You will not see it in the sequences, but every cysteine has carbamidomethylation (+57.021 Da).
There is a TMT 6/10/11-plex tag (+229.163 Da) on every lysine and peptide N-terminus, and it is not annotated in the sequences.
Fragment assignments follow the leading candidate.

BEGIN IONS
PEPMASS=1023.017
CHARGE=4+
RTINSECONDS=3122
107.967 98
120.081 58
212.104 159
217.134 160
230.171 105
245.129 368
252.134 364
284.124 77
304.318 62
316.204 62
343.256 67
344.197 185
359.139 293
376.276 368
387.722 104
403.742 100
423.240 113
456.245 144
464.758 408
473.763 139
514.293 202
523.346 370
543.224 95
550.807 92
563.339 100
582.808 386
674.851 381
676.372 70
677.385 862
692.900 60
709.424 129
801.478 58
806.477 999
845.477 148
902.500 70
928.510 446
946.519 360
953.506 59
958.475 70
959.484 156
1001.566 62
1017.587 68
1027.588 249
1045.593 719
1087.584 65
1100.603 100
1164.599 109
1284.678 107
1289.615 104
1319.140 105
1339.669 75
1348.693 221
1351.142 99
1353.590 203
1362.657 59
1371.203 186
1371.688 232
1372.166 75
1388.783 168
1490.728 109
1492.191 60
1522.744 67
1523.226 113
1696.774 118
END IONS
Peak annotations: 806.477 y_4 | 677.385 b_4 | 1045.593 b_8 | 928.510 b_7-H2O | 582.808 y_7²⁺ | 674.851 y_9²⁺ | 523.346 y_2 | 245.129 internal-PF | 376.276 y_1 | 946.519 b_7 | 359.139 internal-PNM(ox) | 1027.588 b_8-H2O | 1348.693 y_9 | 1371.203 b_23²⁺ | 344.197 internal-VPF | 1388.783 b_11 | 217.134 internal-PF-CO | 212.104 internal-NP | 845.477 b_6 | 709.424 y_3 | 1164.599 y_7 | 230.171 cleaved tag | 1319.140 y_21-CH4SO²⁺ | 563.339 b_3 | 403.742 y_4²⁺ | 1100.603 y_7-CH4SO | 1351.142 y_21²⁺ | 543.224 internal-PSPNM(ox) | 550.807 y_7-CH4SO²⁺ | 343.256 b_1 | 1522.744 y_24²⁺ | 1362.657 b_23-NH3²⁺ | 953.506 y_5 | 120.081 imm. F
Candidate: IGYNPATVPFVPISGWHGDNM(ox)LEPSPNM(ox)PWFK (confidence 90%)
Calculated monoisotopic mass: 4088.0370 Da
Share of listed intensity explained: 70%
Backbone bonds with an ion: 14 of 31
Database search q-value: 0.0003
Stretches of unproven order: G2-Y3, P5-A6, P9-V11, P12-E23, P24-S25, P26-N27

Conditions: Sample origin: Rattus norvegicus. Sample details: material: adenohypophysis; multiplexed conditions: negative control and GnRH (gonadorelin) treated. Digestion protease: trypsin. Fragmentation by HCD; spectra measured on Q Exactive HF.